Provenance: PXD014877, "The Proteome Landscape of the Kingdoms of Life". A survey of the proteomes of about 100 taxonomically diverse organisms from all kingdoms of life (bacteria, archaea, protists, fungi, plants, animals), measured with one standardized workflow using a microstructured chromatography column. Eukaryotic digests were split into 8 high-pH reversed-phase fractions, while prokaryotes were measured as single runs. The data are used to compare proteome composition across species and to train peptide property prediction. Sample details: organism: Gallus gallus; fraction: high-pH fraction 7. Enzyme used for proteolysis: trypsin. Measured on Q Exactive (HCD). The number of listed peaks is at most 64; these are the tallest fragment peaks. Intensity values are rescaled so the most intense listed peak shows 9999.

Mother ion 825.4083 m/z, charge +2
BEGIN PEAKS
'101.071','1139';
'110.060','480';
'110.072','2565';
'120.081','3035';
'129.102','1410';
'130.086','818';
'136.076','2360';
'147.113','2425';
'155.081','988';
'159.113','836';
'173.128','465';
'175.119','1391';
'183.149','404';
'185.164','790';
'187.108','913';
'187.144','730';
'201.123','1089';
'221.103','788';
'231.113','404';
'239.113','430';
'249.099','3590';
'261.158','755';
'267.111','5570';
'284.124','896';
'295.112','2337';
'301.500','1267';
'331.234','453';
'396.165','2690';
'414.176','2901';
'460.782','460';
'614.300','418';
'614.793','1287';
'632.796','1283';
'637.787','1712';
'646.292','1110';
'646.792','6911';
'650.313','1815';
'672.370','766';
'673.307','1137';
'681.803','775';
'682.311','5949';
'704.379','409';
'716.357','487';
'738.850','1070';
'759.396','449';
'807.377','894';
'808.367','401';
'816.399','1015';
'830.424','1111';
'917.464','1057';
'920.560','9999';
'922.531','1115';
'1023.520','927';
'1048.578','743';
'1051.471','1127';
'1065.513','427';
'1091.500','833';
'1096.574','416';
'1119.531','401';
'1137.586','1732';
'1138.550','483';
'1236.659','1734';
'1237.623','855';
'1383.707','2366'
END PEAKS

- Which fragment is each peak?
  267.111 -> b2+, 249.099 -> b2-H2O+, 120.081 -> F immonium, 414.176 -> b3+, 396.165 -> b3-H2O+, 110.072 -> H immonium, 147.113 -> y1+, 1383.707 -> y12+, 1236.659 -> y11+, 1137.586 -> y10+, 129.102 -> y1-H2O+, 816.399 -> p-H2O++, 1023.520 -> y9+, 1091.500 -> b9+, 130.086 -> y1-NH3+, 331.234 -> y3+, 239.113 -> a2+

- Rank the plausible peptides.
  EHFVNTTDFLDAIK, very high, 99%

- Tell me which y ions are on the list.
  y1, y3, y9, y10, y11 and y12.

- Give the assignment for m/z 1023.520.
  It is y9+ at m/z 1023.520: the last 9 residues (TTDFLDAIK), charge 1+.

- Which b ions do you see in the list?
  b2, b3 and b9.